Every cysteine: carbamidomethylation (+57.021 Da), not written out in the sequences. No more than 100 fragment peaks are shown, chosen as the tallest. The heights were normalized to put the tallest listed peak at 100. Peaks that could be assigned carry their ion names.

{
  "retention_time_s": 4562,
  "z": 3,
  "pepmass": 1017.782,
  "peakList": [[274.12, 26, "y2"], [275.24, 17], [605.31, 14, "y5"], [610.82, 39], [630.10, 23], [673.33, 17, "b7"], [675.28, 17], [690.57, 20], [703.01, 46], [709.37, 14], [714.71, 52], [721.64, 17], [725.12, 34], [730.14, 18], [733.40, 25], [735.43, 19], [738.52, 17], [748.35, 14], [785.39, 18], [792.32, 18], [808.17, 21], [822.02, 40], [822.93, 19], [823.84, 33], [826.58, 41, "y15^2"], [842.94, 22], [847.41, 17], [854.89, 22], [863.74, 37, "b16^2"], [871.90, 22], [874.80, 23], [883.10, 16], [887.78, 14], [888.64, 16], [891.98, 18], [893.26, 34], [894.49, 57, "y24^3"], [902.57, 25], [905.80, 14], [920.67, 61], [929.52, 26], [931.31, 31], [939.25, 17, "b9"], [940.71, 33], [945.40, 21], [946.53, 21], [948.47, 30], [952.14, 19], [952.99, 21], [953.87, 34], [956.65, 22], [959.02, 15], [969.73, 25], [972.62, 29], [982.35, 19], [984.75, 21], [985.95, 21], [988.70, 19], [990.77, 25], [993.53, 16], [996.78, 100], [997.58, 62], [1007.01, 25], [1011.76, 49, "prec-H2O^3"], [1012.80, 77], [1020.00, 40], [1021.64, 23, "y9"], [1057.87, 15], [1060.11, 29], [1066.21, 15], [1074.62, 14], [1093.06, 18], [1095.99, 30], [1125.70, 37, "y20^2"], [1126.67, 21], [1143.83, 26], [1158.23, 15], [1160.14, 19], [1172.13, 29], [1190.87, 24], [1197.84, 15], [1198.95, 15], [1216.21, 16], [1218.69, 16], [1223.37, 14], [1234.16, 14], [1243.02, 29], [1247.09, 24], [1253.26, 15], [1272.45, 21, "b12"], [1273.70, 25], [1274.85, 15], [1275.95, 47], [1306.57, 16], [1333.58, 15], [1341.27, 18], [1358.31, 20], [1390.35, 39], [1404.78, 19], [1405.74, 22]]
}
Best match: AGQDMGLEHGFEKPLDSAM(ox)SAEEDTDVR, strong, 90%
Modified residues: oxidation on M19
Calculated monoisotopic mass: 3050.3233 Da
Backbone bonds with an ion: 10 of 27
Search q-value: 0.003
Source protein: M-phase phosphoprotein 8 (MPHOSPH8, Q99549)
Protein positions: 300-327

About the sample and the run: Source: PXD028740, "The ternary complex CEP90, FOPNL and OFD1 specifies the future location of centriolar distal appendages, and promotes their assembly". The sample originates from Homo sapiens. Sample conditions: strain: HEK293 Flp-In T-REx; material: centrosome-nucleus complexes; extract: streptavidin pull-down (BioID). Proteins were proteolysed with trypsin. How were the spectra acquired? On Orbitrap Fusion, using CID. Fragment masses are of low resolution, good to about 0.5 m/z.